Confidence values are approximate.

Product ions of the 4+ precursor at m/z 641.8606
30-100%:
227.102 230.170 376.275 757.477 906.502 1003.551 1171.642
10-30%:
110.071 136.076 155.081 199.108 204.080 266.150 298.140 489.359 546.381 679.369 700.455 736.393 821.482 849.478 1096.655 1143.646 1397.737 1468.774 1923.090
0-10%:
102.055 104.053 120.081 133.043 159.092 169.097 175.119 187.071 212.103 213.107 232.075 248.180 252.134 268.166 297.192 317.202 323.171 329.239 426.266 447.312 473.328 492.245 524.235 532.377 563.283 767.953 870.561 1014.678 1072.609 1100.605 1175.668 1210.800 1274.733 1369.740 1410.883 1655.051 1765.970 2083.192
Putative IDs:
* [TMT6plex]-SHPQGLGPPAPEAPELGGPGLK[TMT6plex] | 99%
Modified residues: a TMT 6/10/11-plex tag on the N-terminus and a TMT 6/10/11-plex tag on K22
Elemental formula: C110[13C]8H188N28[15N]2O33
Calculated mass: 2563.4164 Da
Precursor error: -1.2 ppm
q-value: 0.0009
Protein's organism: Homo sapiens
Measured neutral mass: 2563.413 Da
Stretches of unproven order: H2-Q4, P11-E12, P14-E15, G18-P19
Peak labels: y1 = 376.28 | y2 = 489.36 | y3 = 546.38 | y5 = 700.46 | y6 = 757.48 | y7 = 870.56 | y9 = 1096.66 | b1 = 317.20 | b4 = 679.37 | b5 = 736.39 | b6 = 849.48 | b7 = 906.50 | b8 = 1003.55 | b9 = 1100.61 | b10 = 1171.64 | b12 = 1397.74 | b13 = 1468.77 | a2 = 426.27 | a6 = 821.48 | a9 = 1072.61 | a10 = 1143.65 | a12 = 1369.74 | GP internal = 155.08 | PA internal = 169.10 | PE-28 internal = 199.11 | GGP internal = 212.10 | PE internal = 227.10 | GPP internal = 252.13 | PPA internal = 266.15 | LGP internal = 268.17 | APE internal = 298.14 | GPPA internal = 323.17 | PPAPE internal = 492.25 | PEAPE internal = 524.24 | PPAPEA internal = 563.28 | immonium E = 102.06 | immonium H = 110.07 | cleaved tag = 230.17

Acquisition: organism=Homo sapiens. The sample: material: esophageal biopsy; multiplexed: Barrett's esophagus, paired adjacent normal and non-Barrett's control biopsies. Protease used: trypsin. Instrument = Q Exactive HF-X. The software merged each recognised isotope cluster into one peak at charge 1.